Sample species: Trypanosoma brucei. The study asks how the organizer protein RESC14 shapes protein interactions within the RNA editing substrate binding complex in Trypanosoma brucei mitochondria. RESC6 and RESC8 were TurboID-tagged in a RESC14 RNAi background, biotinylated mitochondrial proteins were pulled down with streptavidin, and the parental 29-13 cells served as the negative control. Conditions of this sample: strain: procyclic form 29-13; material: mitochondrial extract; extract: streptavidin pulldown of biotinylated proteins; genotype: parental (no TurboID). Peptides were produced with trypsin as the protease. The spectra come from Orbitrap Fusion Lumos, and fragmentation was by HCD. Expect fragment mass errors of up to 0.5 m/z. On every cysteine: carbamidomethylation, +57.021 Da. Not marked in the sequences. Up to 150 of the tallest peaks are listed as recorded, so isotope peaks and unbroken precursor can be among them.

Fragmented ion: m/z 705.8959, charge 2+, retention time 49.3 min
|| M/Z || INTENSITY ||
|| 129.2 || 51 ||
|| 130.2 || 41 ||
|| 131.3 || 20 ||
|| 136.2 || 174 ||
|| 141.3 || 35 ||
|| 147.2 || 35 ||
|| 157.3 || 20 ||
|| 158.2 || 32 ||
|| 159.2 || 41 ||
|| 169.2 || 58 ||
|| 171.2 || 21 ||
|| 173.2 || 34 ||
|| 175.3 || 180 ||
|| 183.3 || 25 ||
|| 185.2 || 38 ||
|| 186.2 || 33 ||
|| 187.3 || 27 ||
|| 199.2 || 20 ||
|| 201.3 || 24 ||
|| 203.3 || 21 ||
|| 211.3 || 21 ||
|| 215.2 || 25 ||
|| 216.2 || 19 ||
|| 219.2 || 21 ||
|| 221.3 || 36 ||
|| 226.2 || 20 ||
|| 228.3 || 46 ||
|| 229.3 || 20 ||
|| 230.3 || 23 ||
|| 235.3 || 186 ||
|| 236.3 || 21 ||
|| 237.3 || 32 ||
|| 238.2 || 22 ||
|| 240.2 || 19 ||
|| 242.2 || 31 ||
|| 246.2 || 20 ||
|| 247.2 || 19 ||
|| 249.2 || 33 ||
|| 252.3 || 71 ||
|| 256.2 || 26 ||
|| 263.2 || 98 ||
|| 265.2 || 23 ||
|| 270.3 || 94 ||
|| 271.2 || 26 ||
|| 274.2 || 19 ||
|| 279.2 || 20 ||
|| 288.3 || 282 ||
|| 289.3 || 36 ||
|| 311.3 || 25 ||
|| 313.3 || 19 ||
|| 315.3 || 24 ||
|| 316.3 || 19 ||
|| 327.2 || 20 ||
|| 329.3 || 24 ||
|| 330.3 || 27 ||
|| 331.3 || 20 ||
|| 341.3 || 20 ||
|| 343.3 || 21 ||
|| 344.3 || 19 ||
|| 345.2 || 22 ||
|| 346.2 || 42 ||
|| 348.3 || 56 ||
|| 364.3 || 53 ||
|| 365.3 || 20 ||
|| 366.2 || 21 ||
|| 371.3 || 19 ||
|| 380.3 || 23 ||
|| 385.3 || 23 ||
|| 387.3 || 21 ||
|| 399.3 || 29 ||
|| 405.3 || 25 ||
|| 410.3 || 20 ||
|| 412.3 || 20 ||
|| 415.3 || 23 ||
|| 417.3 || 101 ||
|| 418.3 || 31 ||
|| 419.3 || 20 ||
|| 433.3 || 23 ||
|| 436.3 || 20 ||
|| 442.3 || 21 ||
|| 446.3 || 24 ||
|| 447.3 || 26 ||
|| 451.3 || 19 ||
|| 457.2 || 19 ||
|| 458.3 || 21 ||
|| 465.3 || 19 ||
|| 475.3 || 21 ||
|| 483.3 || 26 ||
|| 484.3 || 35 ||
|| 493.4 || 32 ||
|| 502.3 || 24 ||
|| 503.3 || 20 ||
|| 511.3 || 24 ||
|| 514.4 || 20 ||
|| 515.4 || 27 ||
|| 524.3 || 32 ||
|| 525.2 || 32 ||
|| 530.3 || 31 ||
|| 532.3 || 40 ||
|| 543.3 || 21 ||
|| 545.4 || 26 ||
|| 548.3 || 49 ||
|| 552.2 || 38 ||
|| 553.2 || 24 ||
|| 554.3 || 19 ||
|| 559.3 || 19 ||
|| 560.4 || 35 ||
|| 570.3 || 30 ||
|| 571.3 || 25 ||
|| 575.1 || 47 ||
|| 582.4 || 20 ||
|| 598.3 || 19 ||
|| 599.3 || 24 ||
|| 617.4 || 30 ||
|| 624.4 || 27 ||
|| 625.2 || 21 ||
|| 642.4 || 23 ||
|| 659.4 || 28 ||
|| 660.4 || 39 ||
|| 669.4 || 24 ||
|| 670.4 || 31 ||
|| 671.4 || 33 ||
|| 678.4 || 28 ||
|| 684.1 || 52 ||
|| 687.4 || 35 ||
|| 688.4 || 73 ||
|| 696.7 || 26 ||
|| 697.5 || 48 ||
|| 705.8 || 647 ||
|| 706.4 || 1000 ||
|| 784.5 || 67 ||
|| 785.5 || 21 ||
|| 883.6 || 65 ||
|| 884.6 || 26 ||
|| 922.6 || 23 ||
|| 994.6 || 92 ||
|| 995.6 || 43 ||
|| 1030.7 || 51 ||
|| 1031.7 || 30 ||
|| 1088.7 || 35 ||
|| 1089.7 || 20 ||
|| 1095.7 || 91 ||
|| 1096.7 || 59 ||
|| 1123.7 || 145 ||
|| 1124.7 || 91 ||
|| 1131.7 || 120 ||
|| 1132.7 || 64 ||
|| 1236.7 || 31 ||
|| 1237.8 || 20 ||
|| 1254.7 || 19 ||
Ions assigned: y1 +R at 175.3 | y2 +I at 288.3 | y3 +E at 417.3 | y4 +D at 532.3 | y5 +R at 688.4 | y9(2+) at 575.1 | b2 +YV at 263.2 | b3 +T at 364.3 | b4 +F at 511.3 | b8 at 994.6 | b9 +E at 1123.7 | b10 +I at 1236.7 | y1-18 at 157.3 | y1-17 at 158.2 | y2-18 at 270.3 | y3-18 at 399.3 | y4-18 at 514.4 | y5-18 at 670.4 | y5-17 at 671.4 | y6-17 at 784.5 | y7-17 at 883.6 | y8-17 at 1030.7 | y9-17 at 1131.7 | b3-18 at 346.2 | b4-18 at 493.4 | a2 at 235.3 | a4 at 483.3 | a5 at 582.4 | y3 iso1 at 418.3 | y6-17 iso1 at 785.5 | y7-17 iso1 at 884.6 | b8 iso1 at 995.6 | y8-17 iso1 at 1031.7 | b9 iso1 at 1124.7 | y9-17 iso1 at 1132.7 | b10 iso1 at 1237.8
Assignment: YVTFVLRDEIR - high, 99%
Modified residues: none; Formula: C65H103N17O18; Theoretical neutral mass: 1409.7667 Da; Precursor error: +7.5 ppm; Share of listed intensity explained: 32%; Bonds covered: 8 of 10; Protein match: Paraflagellar rod protein (Tb03.5L5.480, Q580U4); Observed mass: 1409.777 Da